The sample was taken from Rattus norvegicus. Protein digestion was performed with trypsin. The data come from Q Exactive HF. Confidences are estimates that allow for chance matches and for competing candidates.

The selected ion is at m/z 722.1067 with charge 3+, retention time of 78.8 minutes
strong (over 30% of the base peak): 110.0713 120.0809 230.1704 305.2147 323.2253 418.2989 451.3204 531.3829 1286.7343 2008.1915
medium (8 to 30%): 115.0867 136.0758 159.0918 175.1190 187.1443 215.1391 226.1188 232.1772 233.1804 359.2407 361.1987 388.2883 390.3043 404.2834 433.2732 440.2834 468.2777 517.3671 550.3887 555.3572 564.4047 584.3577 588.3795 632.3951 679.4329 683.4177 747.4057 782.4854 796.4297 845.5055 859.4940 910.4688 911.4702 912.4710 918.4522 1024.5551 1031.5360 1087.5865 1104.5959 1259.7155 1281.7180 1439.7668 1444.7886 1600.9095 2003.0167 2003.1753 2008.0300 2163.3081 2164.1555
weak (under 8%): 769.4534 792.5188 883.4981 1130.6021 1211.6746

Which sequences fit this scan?
(+304.21)-YTK(+304.21)EELLDIK(+304.21)
Reliability: secure, 99%
Next best: none

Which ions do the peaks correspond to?
Y immonium 136.0758; cleaved tag 305.2147; a1 440.2834; y1 451.3204; b1 468.2777; y2 564.4047; y3 679.4329; y4 792.5188; b5 1259.7155; b8 1600.9095

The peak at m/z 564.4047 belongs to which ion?
m/z: 564.4047 | Ion: y2 | Description: the last 2 residues (IK), charge 1+

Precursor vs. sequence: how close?
Expected m/z 722.1064; deviation +0.5 ppm.

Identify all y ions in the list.
y1, y2, y3 and y4.